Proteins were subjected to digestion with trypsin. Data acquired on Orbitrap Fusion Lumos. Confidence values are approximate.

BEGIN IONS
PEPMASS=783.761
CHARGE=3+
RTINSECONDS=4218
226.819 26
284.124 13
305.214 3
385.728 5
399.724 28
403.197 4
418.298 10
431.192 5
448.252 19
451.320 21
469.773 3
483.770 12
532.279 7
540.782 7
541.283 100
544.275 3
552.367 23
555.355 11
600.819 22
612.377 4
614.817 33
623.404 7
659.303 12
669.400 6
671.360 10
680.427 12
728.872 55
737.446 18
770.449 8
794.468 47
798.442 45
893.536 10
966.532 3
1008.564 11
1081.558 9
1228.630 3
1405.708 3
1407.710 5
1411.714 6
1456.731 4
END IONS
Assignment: [TMTpro]-LHGGEPAN[Deamidated]FLDVGGGATK[TMTpro], near certain, 99%
Elemental formula: C92[13C]14H167N23[15N]4O32
Monoisotopic mass: 2348.2622 Da
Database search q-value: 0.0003
Stretches of unproven order: none
Peaks accounted for:
284.124: internal GEP
305.214: whole tag
399.724: b(5)(2+)
418.298: b(1)
431.192: internal PAN[Deamidated]F
448.252: b(6)(2+)
451.320: y(1)
483.770: b(7)(2+)
532.279: b(8)-H2O(2+)
541.283: b(8)(2+)
544.275: internal PAN[Deamidated]FL
552.367: y(2)
555.355: b(2)
612.377: b(3)
614.817: b(9)(2+)
623.404: y(3)
659.303: internal PAN[Deamidated]FLD
669.400: b(4)
671.360: b(10)(2+)
680.427: y(4)
728.872: b(11)(2+)
737.446: y(5)
770.449: a(5)
794.468: y(6)
798.442: b(5)
893.536: y(7)
966.532: b(7)
1008.564: y(8)
1081.558: b(8)
1228.630: b(9)
1456.731: b(11)